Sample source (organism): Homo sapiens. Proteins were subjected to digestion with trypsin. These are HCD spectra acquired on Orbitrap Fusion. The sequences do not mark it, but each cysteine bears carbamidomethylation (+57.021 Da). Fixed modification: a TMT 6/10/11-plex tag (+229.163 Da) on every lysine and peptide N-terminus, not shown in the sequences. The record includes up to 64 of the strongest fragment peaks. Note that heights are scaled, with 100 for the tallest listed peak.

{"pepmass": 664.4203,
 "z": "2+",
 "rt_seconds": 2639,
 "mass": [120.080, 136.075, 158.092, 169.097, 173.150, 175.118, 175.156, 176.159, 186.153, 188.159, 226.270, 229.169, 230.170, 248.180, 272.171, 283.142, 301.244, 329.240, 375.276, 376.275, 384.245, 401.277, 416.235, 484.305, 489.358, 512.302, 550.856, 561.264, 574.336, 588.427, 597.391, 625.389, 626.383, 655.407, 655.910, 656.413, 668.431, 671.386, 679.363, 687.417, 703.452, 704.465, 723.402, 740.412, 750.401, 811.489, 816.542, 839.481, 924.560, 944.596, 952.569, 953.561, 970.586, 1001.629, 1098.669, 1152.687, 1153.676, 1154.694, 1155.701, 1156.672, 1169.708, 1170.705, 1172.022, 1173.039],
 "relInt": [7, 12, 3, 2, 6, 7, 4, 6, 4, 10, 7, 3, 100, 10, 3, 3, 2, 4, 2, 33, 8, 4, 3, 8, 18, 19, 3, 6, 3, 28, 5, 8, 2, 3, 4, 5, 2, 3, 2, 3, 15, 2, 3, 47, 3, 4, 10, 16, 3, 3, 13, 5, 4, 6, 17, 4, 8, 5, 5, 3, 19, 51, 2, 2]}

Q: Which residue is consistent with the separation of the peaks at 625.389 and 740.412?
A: Spacing 115.023 -> aspartate (D), residue mass 115.027.

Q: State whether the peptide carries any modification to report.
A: No, nothing to report.

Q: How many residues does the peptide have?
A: Length: 8 residues.

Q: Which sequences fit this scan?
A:
* PGQLDVLK 0.99

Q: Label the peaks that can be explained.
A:
ion	m/z
intact tag	230.170
y1	376.275
b2	384.245
a3	484.305
y2	489.358
b3	512.302
y3	588.427
a4	597.391
b4	625.389
precursor-NH3^2	655.910
precursor-NH3^2 M+1	656.413
y4	703.452
b5	740.412
a6	811.489
y5	816.542
b6	839.481
y6	944.596
b7	952.569